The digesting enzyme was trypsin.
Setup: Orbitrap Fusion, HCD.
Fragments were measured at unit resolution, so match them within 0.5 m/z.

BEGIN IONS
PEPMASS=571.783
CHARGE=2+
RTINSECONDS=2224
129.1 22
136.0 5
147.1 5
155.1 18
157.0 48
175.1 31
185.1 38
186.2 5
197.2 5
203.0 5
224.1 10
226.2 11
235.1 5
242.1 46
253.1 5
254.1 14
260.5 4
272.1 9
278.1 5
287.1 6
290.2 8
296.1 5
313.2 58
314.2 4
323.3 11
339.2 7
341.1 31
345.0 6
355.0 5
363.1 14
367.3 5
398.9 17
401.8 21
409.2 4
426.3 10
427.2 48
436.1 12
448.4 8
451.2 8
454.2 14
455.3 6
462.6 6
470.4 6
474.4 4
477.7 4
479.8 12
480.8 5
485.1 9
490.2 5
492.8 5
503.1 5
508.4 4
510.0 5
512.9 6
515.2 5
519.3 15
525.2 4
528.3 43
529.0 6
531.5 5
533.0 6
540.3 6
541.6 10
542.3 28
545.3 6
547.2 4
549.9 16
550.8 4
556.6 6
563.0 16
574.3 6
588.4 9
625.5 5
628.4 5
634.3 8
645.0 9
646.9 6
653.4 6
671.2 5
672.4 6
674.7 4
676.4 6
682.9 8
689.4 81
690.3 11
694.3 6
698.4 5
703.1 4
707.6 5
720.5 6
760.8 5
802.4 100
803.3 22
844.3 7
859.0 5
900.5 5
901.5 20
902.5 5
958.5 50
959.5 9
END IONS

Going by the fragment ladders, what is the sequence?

The neutral mass is 1141.551 Da for the 2+ precursor at m/z 571.783.

y fragments, read from the C-terminus, starting with one water and one proton (19.018):
y1 175.1: +156.1 = R
y2 290.2: +115.1 = D
y3 427.2: +137.0 = H
y4 542.3: +115.1 = D
y5 689.4: +147.1 = F
y6 802.4: +113.0 = L/I
y7 901.5: +99.1 = V
y8 958.5: +57.0 = G
The gap from the last y ion to the whole peptide (MH+) is 184.1, which corresponds to a mass that would fit A + L/I, or P + S

b series read N-terminus first; origin at a proton (1.007):
b2 185.1: +184.1 = a mass that would fit A + L/I, or P + S
b3 242.1: +57.0 = G
b4 341.1: +99.0 = V
b5 454.2: +113.1 = L/I

These singly charged ions give only part of the sequence: [184.1]GVLFDHDR. L stands for leucine or isoleucine, which have the same mass.

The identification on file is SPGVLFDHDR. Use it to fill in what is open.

SP weighs 184.085, for the gap of 184.1.
The peptide's calculated mass is 1141.552 Da.

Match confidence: 0.99
Assignments: {"y(6)": 802.4, "y(5)": 689.4, "a(4)": 313.2, "y(8)": 958.5, "a(2)": 157.0, "y(3)": 427.2, "b(3)": 242.1, "y(9) 2+": 528.3, "b(2)": 185.1, "y(1)": 175.1, "b(4)": 341.1, "y(4)": 542.3, "y(6) 13C": 803.3, "y(6) 2+": 401.8, "y(7)": 901.5, "prec-H2O 2+": 563.0, "b(5)": 454.2, "y(8) 2+": 479.8, "y(5) 13C": 690.3, "a(5)": 426.3, "b(3)-H2O": 224.1, "y(8) 13C": 959.5, "y(2)-H2O": 272.1, "y(2)": 290.2, "b(5) 13C": 455.3, "b(7)-H2O": 698.4, "y(7) 13C": 902.5, "y(3)-H2O": 409.2, "y(4)-NH3": 525.2}